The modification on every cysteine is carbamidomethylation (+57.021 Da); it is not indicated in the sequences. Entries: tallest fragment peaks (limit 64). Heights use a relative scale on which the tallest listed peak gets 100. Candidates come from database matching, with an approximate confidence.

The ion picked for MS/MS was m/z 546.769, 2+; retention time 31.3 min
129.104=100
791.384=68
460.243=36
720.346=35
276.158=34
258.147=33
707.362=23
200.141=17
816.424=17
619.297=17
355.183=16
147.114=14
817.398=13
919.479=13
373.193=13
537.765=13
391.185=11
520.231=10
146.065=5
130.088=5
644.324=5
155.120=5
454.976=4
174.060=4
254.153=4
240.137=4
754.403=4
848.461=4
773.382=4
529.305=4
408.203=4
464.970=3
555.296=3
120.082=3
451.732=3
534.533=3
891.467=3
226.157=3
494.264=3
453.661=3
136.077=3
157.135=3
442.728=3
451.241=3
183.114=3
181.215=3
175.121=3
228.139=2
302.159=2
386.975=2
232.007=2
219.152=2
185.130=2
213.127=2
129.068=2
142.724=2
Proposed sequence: (ac)-MKATVEDEK
Estimated confidence: 99%
Mods: acetylation on the N-terminus
Matched intensity: 75%
Bonds covered: 8 of 8
Protein match: Heat shock cognate 71 kDa protein (HSPA8, P11142)
Residues: 549-557
Residues whose order the peaks leave open: none
Annotated peaks: y(1)-H2O (129.10), y(1)-NH3 (130.09), a(1) (146.07), y(1) (147.11), b(1) (174.06), internal-KA (200.14), y(2)-H2O (258.15), y(2) (276.16), b(2) (302.16), b(3)-H2O (355.18), b(3) (373.19), y(3) (391.19), y(8)-H2O^2+ (451.24), y(8)-NH3^2+ (451.73), y(8)^2+ (460.24), y(4) (520.23), prec-H2O^2+ (537.77), b(5)-H2O (555.30), y(5) (619.30), y(6) (720.35), y(7) (791.38), y(8) (919.48)

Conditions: Source species: Homo sapiens. Precursors were fragmented using HCD.